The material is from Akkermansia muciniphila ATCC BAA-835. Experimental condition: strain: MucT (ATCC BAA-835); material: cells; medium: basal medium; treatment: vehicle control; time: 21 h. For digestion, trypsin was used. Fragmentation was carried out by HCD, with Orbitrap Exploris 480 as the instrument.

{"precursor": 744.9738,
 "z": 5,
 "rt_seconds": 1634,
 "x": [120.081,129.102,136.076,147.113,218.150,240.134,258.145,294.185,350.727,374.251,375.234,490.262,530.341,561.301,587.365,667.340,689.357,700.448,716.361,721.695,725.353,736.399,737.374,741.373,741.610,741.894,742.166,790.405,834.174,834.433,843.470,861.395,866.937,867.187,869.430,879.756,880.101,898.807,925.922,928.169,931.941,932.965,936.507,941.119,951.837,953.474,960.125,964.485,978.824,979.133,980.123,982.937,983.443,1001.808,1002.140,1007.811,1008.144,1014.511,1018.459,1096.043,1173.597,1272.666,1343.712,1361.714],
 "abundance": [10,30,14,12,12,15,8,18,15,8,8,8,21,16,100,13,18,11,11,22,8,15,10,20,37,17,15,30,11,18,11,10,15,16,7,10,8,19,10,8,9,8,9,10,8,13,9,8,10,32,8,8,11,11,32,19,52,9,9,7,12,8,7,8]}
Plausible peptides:
* GSIMGDKTRMEELSGEENAFIRPSPSGGSLGGVARK [good]
Elemental formula: C155H258N48O54S2
Calculated mass: 3719.8359 Da
Intensity explained: 41%
Bonds covered: 10 of 35
Protein: LAO/AO transport system ATPase (Amuc_2020, B2UP59)
Protein's organism: Akkermansia muciniphila
Residues whose order the peaks leave open: G1-I3, M4-E16, F20-S29, G32-V33, A34-R35
Fragment matches:
147.11,y1
374.25,y3
530.34,y5
587.37,y6
294.19,y6^2+
700.45,y7
350.73,y7^2+
843.47,y17^2+
258.15,b3
861.40,b16^2+
925.92,b17^2+
982.94,b18^2+
1018.46,b19^2+
1007.81,b29^3+
129.10,y1-H2O
240.13,b3-H2O
741.37,parent-H2O^5+
120.08,imm F
983.44,b18^2+ M+1
1008.14,b29^3+ M+1
Further peaks fit a co-eluting peptide: IAYREMPEELRGKYQYYTQADLSR (4+), giving y3 375.23, y4 490.26, y5 561.30, y6 689.36, y7 790.41, y8 953.47